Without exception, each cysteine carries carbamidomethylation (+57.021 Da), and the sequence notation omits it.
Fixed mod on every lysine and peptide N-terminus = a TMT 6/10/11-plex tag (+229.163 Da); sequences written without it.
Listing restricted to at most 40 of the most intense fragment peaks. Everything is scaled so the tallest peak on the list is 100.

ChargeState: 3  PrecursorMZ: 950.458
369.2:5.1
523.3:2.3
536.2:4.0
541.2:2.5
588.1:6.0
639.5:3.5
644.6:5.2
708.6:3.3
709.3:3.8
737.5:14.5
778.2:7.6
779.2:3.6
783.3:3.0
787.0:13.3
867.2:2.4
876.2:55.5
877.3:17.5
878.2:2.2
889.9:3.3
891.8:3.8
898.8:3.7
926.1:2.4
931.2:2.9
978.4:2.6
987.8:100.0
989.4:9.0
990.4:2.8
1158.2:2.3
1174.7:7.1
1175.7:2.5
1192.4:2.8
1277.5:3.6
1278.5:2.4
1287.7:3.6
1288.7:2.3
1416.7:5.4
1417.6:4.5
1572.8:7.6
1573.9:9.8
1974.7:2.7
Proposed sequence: TPILEDFELEGVCQLPDQS(ph)PPR - almost certain, 99%
Mods: phosphorylation on S19
Calculated monoisotopic mass: 2848.3557 Da
Bond coverage: 12 of 21
Protein: Treslin (TICRR, Q7Z2Z1)
Species: Homo sapiens
Measured neutral mass: 2848.352 Da
Explained peaks: {"y3 +PPR": 369.2, "y4 +S(ph)": 536.2, "y7 +PDQ": 876.2, "y8 +L": 989.4, "y10 +CQ": 1277.5, "b3 +TPI": 541.2, "b5 +LE": 783.3, "b8 +DFE": 1174.7, "b9 +L": 1287.7, "b10 +E": 1416.7, "b11²⁺ +G": 737.5, "b12 +V": 1572.8, "b12²⁺": 787.0, "b13²⁺ +C": 867.2, "b14²⁺ +Q": 931.2, "b15²⁺ +L": 987.8, "b19-H3PO4²⁺": 1192.4, "y7 isotope": 877.3, "y8 isotope": 990.4, "b8 isotope": 1175.7, "b9 isotope": 1288.7, "b10 isotope": 1417.6}

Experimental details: The origin of the sample is Homo sapiens. Sample details: strain: HEK293T; material: cells; extract: phosphopeptide enrichment (Fe-NTA); fraction: 5. The sample was digested using trypsin. Fragmentation by CID; spectra measured on Orbitrap Fusion Lumos. Fragment masses are of low resolution, good to about 0.5 m/z.